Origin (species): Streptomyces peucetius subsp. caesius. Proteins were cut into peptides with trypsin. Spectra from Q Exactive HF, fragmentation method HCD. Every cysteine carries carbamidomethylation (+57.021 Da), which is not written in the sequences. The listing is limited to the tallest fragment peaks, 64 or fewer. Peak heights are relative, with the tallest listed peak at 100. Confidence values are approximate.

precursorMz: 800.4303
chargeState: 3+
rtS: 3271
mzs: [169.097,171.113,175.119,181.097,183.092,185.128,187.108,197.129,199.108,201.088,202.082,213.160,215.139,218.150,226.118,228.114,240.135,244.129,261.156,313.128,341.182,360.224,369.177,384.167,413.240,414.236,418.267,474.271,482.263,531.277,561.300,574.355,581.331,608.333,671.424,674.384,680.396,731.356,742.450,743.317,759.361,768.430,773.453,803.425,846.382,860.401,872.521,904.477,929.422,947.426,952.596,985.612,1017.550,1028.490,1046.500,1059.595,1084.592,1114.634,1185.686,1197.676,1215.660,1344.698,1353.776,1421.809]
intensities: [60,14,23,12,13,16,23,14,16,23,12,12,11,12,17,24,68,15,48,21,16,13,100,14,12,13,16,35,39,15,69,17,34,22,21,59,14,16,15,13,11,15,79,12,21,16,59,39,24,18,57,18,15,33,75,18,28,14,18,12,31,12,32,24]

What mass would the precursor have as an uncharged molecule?
Computed: 2398.269 Da. Method: (m/z − 1.00728) × 3.

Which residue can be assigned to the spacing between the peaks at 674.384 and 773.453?
It works out to 99.069, which fits valine (V) (residue mass 99.068).

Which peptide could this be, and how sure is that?
SVTKDAEDTVPAAELVVLSNVNK [0.99]

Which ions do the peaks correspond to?
ion	m/z
b2-18	169.10
b2	187.11
internal VP	197.13
internal AE	201.09
internal SN	202.08
internal LV	213.16
internal PAA	240.14
y2-17	244.13
y2	261.16
y3	360.22
internal PAAE	369.18
internal AELV	413.24
internal VLSN	414.24
y4	474.27
internal PAAEL	482.26
b5	531.28
y5	561.30
internal PAAELV	581.33
y6	674.38
b7	731.36
y7	773.45
b8	846.38
y8	872.52
b9-18	929.42
b9	947.43
y9	985.61
b10-18	1028.49
b10	1046.50
y11	1185.69
y13	1353.78

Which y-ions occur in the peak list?
y2, y3, y4, y5, y6, y7, y8, y9, y11 and y13.